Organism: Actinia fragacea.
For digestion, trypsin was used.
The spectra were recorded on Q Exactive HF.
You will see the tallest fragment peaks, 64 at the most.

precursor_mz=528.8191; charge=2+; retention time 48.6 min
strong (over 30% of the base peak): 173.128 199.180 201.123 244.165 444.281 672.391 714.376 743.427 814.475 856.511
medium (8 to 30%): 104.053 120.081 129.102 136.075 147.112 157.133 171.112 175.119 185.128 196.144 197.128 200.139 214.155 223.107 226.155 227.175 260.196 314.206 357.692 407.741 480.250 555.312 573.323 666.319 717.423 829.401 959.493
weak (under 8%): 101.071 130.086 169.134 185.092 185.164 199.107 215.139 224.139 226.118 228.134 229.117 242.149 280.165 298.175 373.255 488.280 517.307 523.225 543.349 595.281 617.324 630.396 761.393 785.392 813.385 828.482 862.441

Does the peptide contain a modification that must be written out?
None to report.

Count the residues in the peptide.
10 residues in total.

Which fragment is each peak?
147.112 y1, 260.196 y2, 444.281 y4, 573.323 y5, 672.391 y6, 743.427 y7, 856.511 y8, 201.123 b2, 314.206 b3, 129.102 y1-18, 130.086 y1-17, 555.312 y5-18, 173.128 a2, 157.133 internal IA-28, 171.112 internal AV, 185.092 internal PS, 185.128 internal IA, 199.180 internal LI-28, 227.175 internal LI, 229.117 internal VE, 280.165 internal PSL-18, 298.175 internal PSL

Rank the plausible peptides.
SLIAVEPSLK [99%]